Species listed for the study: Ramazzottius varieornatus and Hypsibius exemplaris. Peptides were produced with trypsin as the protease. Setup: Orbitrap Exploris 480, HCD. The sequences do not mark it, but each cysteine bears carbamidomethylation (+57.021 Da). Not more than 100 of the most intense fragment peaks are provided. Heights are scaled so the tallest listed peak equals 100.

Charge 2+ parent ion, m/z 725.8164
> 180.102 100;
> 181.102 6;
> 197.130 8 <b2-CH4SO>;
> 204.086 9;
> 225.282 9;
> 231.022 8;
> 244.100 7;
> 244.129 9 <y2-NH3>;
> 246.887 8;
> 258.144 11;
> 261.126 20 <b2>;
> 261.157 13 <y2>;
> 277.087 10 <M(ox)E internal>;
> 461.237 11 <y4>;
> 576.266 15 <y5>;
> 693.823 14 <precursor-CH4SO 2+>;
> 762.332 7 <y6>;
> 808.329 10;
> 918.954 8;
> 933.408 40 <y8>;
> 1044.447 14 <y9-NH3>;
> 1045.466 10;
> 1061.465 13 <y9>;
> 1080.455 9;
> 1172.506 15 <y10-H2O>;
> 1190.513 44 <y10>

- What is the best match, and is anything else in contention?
    LM(ox)EQGNWDEANK | confident, 99%